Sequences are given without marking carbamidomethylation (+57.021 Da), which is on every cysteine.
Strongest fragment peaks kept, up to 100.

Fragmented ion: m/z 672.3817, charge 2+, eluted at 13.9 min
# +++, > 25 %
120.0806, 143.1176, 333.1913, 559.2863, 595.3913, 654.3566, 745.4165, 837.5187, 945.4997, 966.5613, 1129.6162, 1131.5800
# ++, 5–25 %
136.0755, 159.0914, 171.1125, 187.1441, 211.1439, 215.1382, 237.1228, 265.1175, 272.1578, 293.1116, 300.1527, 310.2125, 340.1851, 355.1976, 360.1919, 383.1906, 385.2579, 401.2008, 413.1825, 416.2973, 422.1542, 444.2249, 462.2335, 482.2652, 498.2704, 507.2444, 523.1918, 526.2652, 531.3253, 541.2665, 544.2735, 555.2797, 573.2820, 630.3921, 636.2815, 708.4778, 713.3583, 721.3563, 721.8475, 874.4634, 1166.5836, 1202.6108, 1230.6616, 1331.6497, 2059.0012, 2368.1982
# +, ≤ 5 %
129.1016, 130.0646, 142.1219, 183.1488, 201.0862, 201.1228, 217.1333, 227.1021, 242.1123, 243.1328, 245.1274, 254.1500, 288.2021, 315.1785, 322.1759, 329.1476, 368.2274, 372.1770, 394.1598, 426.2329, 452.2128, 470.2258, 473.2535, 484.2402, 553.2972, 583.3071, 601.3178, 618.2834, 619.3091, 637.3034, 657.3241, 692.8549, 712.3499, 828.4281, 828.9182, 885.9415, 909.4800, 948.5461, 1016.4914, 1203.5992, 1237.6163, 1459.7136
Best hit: ITYEEIPLPIR - 99%
PTMs: none; Precursor mass error: -0.6 ppm; Intensity explained: 33%; Bond coverage: 8 of 10; Precursor neutral mass: 1342.749 Da
Fragment matches: 288.20 = y2 | 385.26 = y3 | 595.39 = y5 | 708.48 = y6 | 837.52 = y7 | 966.56 = y8 | 1129.62 = y9 | 1230.66 = y10 | 215.14 = b2 | 507.24 = b4 | 636.28 = b5 | 368.23 = y3-NH3 | 948.55 = y8-H2O | 360.19 = b3-H2O | 618.28 = b5-H2O | 187.14 = a2 | 322.18 = internal-EIP-H2O | 340.19 = internal-EIP | 372.18 = internal-EEI | 394.16 = internal-TYE | 422.15 = internal-YEE | 136.08 = immonium Y

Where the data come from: Proteolysis was carried out with trypsin. Source instrument: Orbitrap Fusion Lumos.